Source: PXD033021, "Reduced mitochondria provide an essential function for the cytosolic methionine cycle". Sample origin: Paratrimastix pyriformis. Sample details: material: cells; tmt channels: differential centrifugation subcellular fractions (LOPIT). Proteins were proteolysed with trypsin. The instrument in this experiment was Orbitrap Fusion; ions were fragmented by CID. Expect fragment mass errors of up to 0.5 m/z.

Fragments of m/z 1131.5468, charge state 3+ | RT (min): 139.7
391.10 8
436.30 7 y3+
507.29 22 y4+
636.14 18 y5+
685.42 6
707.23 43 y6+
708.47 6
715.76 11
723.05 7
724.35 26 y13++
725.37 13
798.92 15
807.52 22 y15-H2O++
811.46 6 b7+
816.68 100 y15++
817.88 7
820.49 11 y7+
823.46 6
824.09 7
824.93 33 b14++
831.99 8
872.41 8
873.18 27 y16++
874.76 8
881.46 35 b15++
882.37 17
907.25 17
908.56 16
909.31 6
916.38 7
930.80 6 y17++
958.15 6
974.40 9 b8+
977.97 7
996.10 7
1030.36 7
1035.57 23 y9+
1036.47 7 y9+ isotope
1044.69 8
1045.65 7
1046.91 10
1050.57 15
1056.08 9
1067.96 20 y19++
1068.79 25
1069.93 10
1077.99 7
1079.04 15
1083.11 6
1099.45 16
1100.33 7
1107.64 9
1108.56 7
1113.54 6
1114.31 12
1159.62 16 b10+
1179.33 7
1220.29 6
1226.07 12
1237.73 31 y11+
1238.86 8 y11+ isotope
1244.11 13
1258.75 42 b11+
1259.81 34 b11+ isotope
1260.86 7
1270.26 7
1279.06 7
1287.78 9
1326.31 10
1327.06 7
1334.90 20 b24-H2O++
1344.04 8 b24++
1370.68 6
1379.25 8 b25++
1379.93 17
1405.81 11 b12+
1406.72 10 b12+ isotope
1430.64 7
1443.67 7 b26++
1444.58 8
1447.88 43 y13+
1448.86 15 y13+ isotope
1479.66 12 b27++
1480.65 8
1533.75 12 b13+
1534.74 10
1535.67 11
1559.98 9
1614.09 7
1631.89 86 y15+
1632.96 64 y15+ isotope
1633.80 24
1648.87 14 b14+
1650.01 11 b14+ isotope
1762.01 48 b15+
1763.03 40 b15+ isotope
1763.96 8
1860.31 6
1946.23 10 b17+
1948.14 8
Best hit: VHLMNTDYANVFQDLPSPLTTQSIAEAC[+57.0215]TR (99%)
Modifications: carbamidomethylation on C28
Share of listed intensity explained: 62%
Bonds covered: 16 of 29
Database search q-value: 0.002
Observed mass: 3391.619 Da
Order not shown by the fragments: V1-D7, A9-N10, P16-S17, P18-L19, Q22-S23, C28-R30